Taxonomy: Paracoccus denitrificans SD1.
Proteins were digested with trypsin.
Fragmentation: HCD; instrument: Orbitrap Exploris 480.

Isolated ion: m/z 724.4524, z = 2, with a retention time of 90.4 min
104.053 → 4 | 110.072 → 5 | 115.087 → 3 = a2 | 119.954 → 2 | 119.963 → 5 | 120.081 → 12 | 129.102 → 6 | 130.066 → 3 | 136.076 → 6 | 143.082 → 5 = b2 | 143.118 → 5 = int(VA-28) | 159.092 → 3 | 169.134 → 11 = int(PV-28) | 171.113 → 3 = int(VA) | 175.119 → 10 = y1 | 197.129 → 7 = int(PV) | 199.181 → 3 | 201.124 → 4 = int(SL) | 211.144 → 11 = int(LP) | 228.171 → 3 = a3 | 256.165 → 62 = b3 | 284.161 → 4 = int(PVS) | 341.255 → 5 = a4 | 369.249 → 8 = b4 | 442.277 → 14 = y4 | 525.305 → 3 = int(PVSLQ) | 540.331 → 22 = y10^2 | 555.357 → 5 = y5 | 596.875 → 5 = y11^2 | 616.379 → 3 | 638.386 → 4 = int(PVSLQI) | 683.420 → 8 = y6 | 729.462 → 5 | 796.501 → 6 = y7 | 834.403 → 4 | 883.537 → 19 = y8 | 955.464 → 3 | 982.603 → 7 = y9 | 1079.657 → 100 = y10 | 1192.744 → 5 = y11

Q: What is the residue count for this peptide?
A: A total of 14 residues.

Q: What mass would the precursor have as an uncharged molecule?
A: 1446.890 Da. Working: subtract the proton mass 1.00728 from the m/z, then multiply by 2.

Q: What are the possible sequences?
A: AAILPVSLQIPVAR
Conf.: near certain, 99%
Not ruled out: none

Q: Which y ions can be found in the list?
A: y1, y4, y5, y6, y7, y8, y9, y10 and y11.

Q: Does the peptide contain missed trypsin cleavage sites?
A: Missed sites: 0.

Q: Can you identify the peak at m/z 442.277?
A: m/z 442.277 is y4: the last 4 residues (PVAR), charge 1+.

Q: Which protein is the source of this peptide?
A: YjbQ family protein (Pden_4069, A1B9E1), residues 96 to 109.